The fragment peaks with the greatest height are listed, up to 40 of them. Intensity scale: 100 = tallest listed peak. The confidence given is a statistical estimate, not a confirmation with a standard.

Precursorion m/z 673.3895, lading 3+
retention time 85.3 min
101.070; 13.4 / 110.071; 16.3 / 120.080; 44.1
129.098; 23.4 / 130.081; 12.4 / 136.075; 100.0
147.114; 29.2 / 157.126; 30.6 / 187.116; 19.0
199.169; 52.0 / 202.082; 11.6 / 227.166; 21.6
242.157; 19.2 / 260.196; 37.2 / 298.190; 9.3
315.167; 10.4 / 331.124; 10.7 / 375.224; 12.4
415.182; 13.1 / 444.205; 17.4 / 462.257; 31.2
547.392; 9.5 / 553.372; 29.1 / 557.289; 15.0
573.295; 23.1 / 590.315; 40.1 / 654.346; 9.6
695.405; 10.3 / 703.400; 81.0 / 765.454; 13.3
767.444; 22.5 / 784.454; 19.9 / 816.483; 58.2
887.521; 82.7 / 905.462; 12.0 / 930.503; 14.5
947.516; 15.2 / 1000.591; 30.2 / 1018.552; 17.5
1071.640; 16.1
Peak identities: 147.114 (y1) | 260.196 (y2) | 375.224 (y3) | 462.257 (y4) | 590.315 (y5) | 703.400 (y6) | 816.483 (y7) | 887.521 (y8) | 1000.591 (y9) | 1071.640 (y10) | 784.454 (b8) | 947.516 (b9) | 1018.552 (b10) | 573.295 (y5-NH3) | 695.405 (b7-H2O) | 930.503 (b9-NH3) | 202.082 (internal SN) | 315.167 (internal LSN) | 331.124 (internal QSD) | 101.070 (imm Q) | 136.075 (imm Y)
Putative peptide: LLSNLATAYAIAIIQSDLK
Posterior probability: 0.99
Close rivals: -
Modified residues: none | Cleavages seen: 11 of 18 | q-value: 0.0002 | Observed mass: 2017.147 Da

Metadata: The peptides result from digestion with trypsin.